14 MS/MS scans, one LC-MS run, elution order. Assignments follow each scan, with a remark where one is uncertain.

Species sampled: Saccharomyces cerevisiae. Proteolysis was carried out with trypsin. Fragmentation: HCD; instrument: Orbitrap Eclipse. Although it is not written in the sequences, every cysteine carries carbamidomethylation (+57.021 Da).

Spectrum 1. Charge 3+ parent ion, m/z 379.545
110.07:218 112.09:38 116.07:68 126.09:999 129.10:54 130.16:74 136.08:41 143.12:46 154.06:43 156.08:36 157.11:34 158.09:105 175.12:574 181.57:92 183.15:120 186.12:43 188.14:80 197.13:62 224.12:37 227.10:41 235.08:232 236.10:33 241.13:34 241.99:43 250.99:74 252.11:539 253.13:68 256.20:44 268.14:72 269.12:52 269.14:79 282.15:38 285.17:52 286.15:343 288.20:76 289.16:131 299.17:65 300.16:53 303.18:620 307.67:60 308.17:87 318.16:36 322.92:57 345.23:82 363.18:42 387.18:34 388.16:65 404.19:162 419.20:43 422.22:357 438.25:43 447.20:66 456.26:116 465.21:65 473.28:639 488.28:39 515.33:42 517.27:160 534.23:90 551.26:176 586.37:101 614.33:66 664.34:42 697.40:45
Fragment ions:
mz,ion
110.07,immonium H
112.09,immonium R-NH3
126.09,immonium K(ac)-NH3
143.12,immonium K(ac)
157.11,y1-H2O
158.09,y1-NH3
175.12,y1
224.12,a2
235.08,b2-NH3
252.11,b2
282.15,internal K[Acetyl]E-H2O
285.17,y2-H2O
286.15,y2-NH3
299.17,internal K[Acetyl]Q
300.16,internal K[Acetyl]E
303.18,y2
308.17,internal HK[Acetyl]
422.22,b3
456.26,y3-NH3
473.28,y3
534.23,b4-NH3
551.26,b4
586.37,y4
664.34,b5
697.40,y5-H2O
Best match: NHK[Acetyl]ELK[Acetyl]QR
Confidence: highly likely, 90%
Molecular formula: C48H81N17O15; Calculated monoisotopic mass: 1135.6098 Da; Intensity explained: 69%; Bonds covered: 6 of 7; Protein's organism: Saccharomyces cerevisiae; Stretches of unproven order: N1-H2

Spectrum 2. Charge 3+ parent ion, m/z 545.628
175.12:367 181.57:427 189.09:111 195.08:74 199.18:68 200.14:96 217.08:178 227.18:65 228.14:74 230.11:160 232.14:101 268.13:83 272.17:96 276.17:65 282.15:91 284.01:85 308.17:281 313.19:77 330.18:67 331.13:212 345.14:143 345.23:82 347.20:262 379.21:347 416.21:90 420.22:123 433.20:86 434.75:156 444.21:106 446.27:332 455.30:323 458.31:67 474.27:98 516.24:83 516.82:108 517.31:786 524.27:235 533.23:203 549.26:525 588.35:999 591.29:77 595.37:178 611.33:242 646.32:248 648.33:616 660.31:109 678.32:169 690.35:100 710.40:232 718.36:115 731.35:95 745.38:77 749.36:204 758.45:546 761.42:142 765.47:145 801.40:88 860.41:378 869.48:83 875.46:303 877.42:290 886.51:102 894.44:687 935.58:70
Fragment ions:
mz,ion
175.12,y1
276.17,y2
308.17,b2
313.19,internal K[Acetyl]AA
330.18,y3-NH3
347.20,y3
379.21,b3
434.75,y8-H2O^2
446.27,y4
517.31,y5
524.27,b9^2
588.35,y6
591.29,b5
660.31,b6-H2O
678.32,b6
731.35,b7-H2O
749.36,b7
758.45,y7
869.48,y8-NH3
877.42,b8
886.51,y8
Best match: K[Acetyl]HAPDSAQK[Acetyl]AAVATR
Confidence: highly likely, 90%
Molecular formula: C69H115N23O23; Calculated monoisotopic mass: 1633.8536 Da; Intensity explained: 43%; Bonds covered: 12 of 14; Protein's organism: Saccharomyces cerevisiae; Stretches of unproven order: K1-H2, P4-D5

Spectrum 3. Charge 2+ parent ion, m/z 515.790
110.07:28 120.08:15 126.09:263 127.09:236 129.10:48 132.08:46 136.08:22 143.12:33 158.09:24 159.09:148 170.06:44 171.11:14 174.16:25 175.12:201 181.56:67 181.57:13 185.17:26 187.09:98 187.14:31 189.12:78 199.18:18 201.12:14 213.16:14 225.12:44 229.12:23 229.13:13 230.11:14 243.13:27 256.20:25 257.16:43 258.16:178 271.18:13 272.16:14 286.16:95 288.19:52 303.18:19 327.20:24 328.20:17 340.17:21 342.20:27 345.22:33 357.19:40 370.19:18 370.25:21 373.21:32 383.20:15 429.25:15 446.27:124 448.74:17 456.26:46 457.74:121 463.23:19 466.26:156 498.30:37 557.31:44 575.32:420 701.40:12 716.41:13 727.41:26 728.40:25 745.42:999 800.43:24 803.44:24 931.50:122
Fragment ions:
mz,ion
126.09,immonium K(ac)-NH3
143.12,immonium K(ac)
158.09,y1-NH3
159.09,immonium W
175.12,y1
258.16,a2
272.16,internal TK[Acetyl]
286.16,b2
328.20,y2-NH3
345.22,y2
357.19,internal WK[Acetyl]
373.21,y5^2
429.25,y3-NH3
446.27,y3
456.26,b3
457.74,y6-NH3^2
466.26,y6^2
557.31,y4-H2O
575.32,y4
727.41,y5-H2O
728.40,y5-NH3
745.42,y5
931.50,y6
Best match: VWK[Acetyl]ETK[Acetyl]R
Confidence: highly likely, 90%
Molecular formula: C47H75N13O13; Calculated monoisotopic mass: 1029.5607 Da; Intensity explained: 70%; Bonds covered: 6 of 6; Protein's organism: Saccharomyces cerevisiae; Stretches of unproven order: none

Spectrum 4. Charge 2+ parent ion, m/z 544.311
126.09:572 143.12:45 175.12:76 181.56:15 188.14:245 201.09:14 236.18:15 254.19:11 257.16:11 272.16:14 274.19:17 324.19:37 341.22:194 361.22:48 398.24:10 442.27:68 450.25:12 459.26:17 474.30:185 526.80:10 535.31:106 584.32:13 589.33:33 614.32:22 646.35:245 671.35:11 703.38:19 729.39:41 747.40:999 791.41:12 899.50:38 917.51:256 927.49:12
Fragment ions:
mz,ion
126.09,immonium K(ac)-NH3
143.12,a1
175.12,y1
257.16,y2-NH3
272.16,internal K[Acetyl]T
274.19,y2
324.19,b2-NH3
341.22,b2
361.22,y3
442.27,b3
450.25,y8-H2O^2
459.26,y8^2
474.30,y4
535.31,prec-H2O^2
589.33,y5
614.32,b5
646.35,y6
729.39,y7-H2O
747.40,y7
899.50,y8-H2O
917.51,y8
Best match: K[Acetyl]K[Acetyl]TGDLSVR
Confidence: highly likely, 90%
Molecular formula: C46H82N14O16; Calculated monoisotopic mass: 1086.6033 Da; Intensity explained: 89%; Bonds covered: 8 of 8; Protein's organism: Saccharomyces cerevisiae; Stretches of unproven order: none

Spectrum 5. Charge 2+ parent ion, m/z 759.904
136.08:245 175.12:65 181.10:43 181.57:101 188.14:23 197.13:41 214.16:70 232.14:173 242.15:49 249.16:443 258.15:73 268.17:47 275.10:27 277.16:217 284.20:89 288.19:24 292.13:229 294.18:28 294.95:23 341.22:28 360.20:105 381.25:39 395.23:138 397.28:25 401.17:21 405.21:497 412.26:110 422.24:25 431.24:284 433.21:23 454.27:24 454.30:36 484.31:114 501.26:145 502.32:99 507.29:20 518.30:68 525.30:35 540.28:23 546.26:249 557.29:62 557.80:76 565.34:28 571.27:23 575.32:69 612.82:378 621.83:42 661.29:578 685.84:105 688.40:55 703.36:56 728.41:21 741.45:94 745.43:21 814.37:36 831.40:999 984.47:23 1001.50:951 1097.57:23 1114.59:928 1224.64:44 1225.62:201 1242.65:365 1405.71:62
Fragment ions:
mz,ion
136.08,immonium Y
175.12,y1
214.16,internal QL-CO
232.14,y2
242.15,internal QL
249.16,a2
277.16,b2
284.20,internal LK[Acetyl]
292.13,internal YQ
341.22,internal K[Acetyl]K[Acetyl]
360.20,y3
401.17,internal K[Acetyl]DD
405.21,b3
412.26,internal QLK[Acetyl]
431.24,y4
454.30,internal LK[Acetyl]K[Acetyl]
501.26,y8^2
518.30,b4
546.26,y5
557.80,y9^2
571.27,internal K[Acetyl]K[Acetyl]DD
575.32,internal YQLK[Acetyl]
612.82,y10-H2O^2
621.83,y10^2
661.29,y6
688.40,b5
703.36,y11^2
814.37,y7-NH3
831.40,y7
984.47,y8-NH3
1001.50,y8
1097.57,y9-NH3
1114.59,y9
1224.64,y10-H2O
1225.62,y10-NH3
1242.65,y10
1405.71,y11
Best match: IYQLK[Acetyl]K[Acetyl]DDAQGR
Confidence: highly likely, 90%
Molecular formula: C66H107N19O22; Calculated monoisotopic mass: 1517.7838 Da; Intensity explained: 86%; Bonds covered: 11 of 11; Protein's organism: Saccharomyces cerevisiae; Stretches of unproven order: none

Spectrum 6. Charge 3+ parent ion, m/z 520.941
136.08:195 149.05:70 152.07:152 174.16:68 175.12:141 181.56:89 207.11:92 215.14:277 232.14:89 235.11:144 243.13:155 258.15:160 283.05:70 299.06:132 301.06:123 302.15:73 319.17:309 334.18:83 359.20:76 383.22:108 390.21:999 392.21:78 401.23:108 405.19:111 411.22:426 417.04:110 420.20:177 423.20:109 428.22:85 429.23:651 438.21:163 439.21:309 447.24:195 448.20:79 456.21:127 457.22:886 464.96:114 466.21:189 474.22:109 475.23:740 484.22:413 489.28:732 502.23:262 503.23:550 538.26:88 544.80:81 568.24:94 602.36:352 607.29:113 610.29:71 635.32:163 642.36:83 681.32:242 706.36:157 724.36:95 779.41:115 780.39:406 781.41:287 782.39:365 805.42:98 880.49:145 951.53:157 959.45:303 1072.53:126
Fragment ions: none made
Best match: unknown

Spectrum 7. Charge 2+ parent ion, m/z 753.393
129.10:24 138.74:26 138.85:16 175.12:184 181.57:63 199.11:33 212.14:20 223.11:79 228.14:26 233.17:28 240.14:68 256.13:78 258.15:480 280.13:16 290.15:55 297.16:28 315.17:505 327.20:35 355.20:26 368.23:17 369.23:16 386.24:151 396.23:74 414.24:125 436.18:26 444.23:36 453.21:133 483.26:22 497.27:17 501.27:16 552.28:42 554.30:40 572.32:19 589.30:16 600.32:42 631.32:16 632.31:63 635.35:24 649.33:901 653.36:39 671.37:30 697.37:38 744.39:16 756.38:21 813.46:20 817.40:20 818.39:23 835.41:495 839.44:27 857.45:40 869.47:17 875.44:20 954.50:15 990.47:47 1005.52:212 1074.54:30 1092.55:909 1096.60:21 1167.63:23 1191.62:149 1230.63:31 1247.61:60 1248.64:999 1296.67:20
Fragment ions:
mz,ion
175.12,y1
228.14,internal K[Acetyl]G
240.14,b2-H2O
258.15,b2
290.15,y2
297.16,b3-H2O
315.17,b3
327.20,internal K[Acetyl]GV
386.24,a4
396.23,b4-H2O
414.24,b4
436.18,y3-NH3
444.23,internal SK[Acetyl]W
453.21,y3
483.26,b5-H2O
501.27,b5
552.28,y4
600.32,b10-NH3^2
631.32,y5-H2O
632.31,y5-NH3
649.33,y5
653.36,b6-H2O
671.37,b6
744.39,prec-H2O^2
817.40,y6-H2O
818.39,y6-NH3
835.41,y6
839.44,b7-H2O
857.45,b7
954.50,b8
1005.52,y7
1074.54,y8-H2O
1092.55,y8
1191.62,y9
1230.63,y10-H2O
1248.64,y10
Best match: SK[Acetyl]GVSK[Acetyl]WPVYDR
Confidence: highly likely, 90%
Molecular formula: C69H104N18O20; Calculated monoisotopic mass: 1504.7674 Da; Intensity explained: 88%; Bonds covered: 10 of 11; Protein's organism: Saccharomyces cerevisiae; Stretches of unproven order: S1-K2

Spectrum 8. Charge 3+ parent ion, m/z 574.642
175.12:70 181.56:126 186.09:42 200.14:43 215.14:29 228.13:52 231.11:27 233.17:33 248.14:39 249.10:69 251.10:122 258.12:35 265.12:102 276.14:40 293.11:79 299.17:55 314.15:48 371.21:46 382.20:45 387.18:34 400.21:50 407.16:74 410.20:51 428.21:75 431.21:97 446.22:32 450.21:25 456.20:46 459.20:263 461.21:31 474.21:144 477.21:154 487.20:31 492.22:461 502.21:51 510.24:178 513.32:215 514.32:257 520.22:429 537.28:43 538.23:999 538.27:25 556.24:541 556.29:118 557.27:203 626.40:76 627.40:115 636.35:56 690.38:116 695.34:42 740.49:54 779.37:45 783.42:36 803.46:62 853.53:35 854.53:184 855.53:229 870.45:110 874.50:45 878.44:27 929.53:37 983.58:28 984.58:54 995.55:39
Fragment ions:
mz,ion
175.12,y1
636.35,y12-H2O^2
690.38,y6
803.46,y7
874.50,y8
Best match: FDK[Acetyl]STGK[Acetyl]ALDSSIIR
Confidence: less likely, 30%

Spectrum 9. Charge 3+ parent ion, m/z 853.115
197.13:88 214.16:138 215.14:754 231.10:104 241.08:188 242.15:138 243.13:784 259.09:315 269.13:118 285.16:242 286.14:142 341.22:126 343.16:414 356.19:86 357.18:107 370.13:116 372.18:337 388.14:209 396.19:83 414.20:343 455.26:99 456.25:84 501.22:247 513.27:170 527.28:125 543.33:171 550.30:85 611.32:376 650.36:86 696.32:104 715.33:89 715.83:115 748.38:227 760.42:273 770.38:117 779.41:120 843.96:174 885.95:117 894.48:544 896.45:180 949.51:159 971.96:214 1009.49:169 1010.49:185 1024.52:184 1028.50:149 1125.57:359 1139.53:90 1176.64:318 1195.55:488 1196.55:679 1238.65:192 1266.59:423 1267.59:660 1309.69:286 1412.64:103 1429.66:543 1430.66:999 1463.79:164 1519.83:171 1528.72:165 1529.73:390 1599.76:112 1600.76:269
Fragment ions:
mz,ion
269.13,internal PGN
285.16,b4
455.26,b5
543.33,y5
550.30,internal PGNPIA
611.32,y12-NH3^2
760.42,y15^2
770.38,b7
885.95,y18-NH3^2
894.48,y18^2
896.45,y8
1024.52,y10
1125.57,y11
1238.65,y12
1309.69,y13
1519.83,y15
Best match: AVGGK[Acetyl]WEPGNPIAITGAHTDSPALR
Confidence: highly likely, 90%
Molecular formula: C113H177N33O35; Calculated monoisotopic mass: 2556.3085 Da; Intensity explained: 22%; Bonds covered: 10 of 24; Protein's organism: Saccharomyces cerevisiae; Stretches of unproven order: A1-G4, W6-E7, P8-N10, P11-I12, G16-A17, H18-D20, S21-R25

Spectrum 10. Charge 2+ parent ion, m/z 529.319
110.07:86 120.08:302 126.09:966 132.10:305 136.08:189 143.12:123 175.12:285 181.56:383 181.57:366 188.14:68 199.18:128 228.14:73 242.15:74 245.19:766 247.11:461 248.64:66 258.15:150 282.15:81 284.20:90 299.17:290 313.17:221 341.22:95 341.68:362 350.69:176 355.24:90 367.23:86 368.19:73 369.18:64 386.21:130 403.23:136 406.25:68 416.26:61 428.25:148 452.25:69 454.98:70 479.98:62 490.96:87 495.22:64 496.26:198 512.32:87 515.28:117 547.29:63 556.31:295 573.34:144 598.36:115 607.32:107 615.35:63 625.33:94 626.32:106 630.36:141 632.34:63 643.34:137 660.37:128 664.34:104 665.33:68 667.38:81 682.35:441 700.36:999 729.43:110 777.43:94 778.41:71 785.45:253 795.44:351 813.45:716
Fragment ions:
mz,ion
126.09,immonium K(ac)-NH3
132.10,y1
143.12,a1
245.19,y2
258.15,internal SK[Acetyl]
282.15,b2-NH3
284.20,internal GLL
299.17,b2
313.17,b5-H2O^2
341.68,b6-H2O^2
350.69,b6^2
368.19,b3-H2O
369.18,b3-NH3
386.21,b3
428.25,internal K[Acetyl]SGL
556.31,b4
615.35,a5
625.33,b5-H2O
626.32,b5-NH3
643.34,b5
682.35,b6-H2O
700.36,b6
785.45,a7
795.44,b7-H2O
813.45,b7
Best match: K[Acetyl]QSK[Acetyl]SGLLL
Confidence: more likely than not, 80%
Also possible: [Acetyl]-KQSK[Acetyl]SGLLL (less likely, 10%)
Protein's organism: Saccharomyces cerevisiae

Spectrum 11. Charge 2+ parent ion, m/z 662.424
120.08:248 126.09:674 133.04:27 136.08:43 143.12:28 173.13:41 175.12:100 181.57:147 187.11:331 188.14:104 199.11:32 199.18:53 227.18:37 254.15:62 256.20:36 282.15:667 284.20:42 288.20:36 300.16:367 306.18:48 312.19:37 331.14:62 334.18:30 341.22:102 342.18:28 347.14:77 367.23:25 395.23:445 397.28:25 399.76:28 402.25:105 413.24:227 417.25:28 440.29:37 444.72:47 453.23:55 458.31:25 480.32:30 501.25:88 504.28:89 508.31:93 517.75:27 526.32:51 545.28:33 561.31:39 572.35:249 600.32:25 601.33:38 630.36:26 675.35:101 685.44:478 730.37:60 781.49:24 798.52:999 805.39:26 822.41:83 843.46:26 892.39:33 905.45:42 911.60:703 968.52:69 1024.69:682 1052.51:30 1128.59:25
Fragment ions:
mz,ion
126.09,immonium K(ac)-NH3
143.12,immonium K(ac)
175.12,y1
199.18,internal LI-CO
227.18,internal LI
256.20,internal K[Acetyl]L-CO
282.15,b2-H2O
284.20,internal K[Acetyl]L
288.20,y2
300.16,b2
395.23,b3-H2O
397.28,internal K[Acetyl]LI
399.76,y6^2
402.25,y3
413.24,b3
508.31,b4-H2O
526.32,b4
572.35,y4
685.44,y5
781.49,y6-NH3
798.52,y6
911.60,y7
1024.69,y8
Best match: EK[Acetyl]LILLK[Acetyl]NIR
Confidence: highly likely, 90%
Molecular formula: C61H110N16O16; Calculated monoisotopic mass: 1322.8286 Da; Intensity explained: 71%; Bonds covered: 8 of 9; Protein's organism: Saccharomyces cerevisiae; Stretches of unproven order: E1-K2

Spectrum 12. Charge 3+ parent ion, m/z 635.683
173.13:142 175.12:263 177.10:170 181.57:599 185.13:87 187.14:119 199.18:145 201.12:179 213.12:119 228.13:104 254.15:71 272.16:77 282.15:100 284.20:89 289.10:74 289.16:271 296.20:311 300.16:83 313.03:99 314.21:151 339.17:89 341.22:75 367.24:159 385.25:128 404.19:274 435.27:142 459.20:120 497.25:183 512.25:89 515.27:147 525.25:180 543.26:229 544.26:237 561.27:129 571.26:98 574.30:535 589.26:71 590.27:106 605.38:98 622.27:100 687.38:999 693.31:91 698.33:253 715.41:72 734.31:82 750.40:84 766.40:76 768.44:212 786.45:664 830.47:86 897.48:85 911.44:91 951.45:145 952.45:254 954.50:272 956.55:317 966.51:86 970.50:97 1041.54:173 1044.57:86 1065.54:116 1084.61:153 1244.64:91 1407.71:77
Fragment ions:
mz,ion
173.13,a2
175.12,y1
185.13,internal LA
201.12,b2
284.20,internal LK[Acetyl]
289.10,internal CQ
289.16,y2
296.20,b3-H2O
314.21,b3
385.25,internal SLLA
404.19,y3
459.20,internal CQK[Acetyl]
574.30,y4
622.27,internal YCQK[Acetyl]
687.38,y5
768.44,y6-H2O
786.45,y6
956.55,y7
1084.61,y8
1244.64,y9
1407.71,y10
Best match: LSLLAYCQK[Acetyl]VLK[Acetyl]DNR
Confidence: highly likely, 90%
Molecular formula: C84H141N23O25S; Calculated monoisotopic mass: 1904.0190 Da; Intensity explained: 47%; Bonds covered: 12 of 14; Protein's organism: Saccharomyces cerevisiae; Stretches of unproven order: L1-S2, L4-A5

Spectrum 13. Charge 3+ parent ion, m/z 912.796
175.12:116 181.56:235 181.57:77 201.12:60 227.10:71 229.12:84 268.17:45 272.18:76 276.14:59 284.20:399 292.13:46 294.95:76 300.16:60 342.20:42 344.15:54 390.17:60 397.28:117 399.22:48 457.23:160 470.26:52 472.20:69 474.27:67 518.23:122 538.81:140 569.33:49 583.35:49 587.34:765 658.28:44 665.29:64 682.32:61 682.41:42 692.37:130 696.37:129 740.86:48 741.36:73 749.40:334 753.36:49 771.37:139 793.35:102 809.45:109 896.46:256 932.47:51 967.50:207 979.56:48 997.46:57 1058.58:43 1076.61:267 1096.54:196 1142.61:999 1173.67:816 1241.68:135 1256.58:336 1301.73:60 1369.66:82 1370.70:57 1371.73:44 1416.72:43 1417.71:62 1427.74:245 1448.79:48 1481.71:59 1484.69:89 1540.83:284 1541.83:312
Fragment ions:
mz,ion
175.12,y1
272.18,a2
390.17,internal PEY
472.20,internal DEGK[Acetyl]
518.23,internal PEYQ
538.81,y8^2
587.34,y9^2
665.29,internal PEYQF
696.37,y5
753.36,b6-H2O
771.37,b6
793.35,internal PEYQFQ
809.45,y6
979.56,y7
997.46,b8
1076.61,y8
1173.67,y9
1301.73,y10
1448.79,y11
Best match: WIDEGK[Acetyl]PEYQFQPPK[Acetyl]LSYTK[Acetyl]R
Confidence: highly likely, 85%
Molecular formula: C128H186N30O37; Calculated monoisotopic mass: 2735.3595 Da; Intensity explained: 35%; Bonds covered: 10 of 20; Protein's organism: Saccharomyces cerevisiae; Stretches of unproven order: W1-K6, P7-E8, Y9-Q10, S17-K20

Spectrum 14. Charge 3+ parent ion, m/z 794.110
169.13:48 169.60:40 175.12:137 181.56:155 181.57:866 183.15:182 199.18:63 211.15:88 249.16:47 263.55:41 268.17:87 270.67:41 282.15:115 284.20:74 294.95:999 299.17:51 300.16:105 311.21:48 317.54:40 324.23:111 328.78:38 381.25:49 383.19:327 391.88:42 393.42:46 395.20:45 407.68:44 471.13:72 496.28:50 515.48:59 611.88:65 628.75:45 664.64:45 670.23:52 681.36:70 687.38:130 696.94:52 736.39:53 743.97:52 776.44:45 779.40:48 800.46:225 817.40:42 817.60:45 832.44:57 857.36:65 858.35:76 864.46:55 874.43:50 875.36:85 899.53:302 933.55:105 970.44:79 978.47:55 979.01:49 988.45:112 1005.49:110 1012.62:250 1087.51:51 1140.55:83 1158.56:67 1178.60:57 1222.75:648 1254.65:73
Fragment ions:
mz,ion
175.12,y1
324.23,internal PIL
381.25,internal LK[Acetyl]P
611.88,y10^2
687.38,y5
696.94,y11^2
800.46,y6
857.36,b6-H2O
858.35,b6-NH3
875.36,b6
899.53,y7
970.44,b7-H2O
988.45,b7
1012.62,y8
1140.55,b8-H2O
1158.56,b8
1222.75,y10
Best match: QCWTEK[Acetyl]LK[Acetyl]PILVLNK[Acetyl]IDR
Confidence: about even, 40%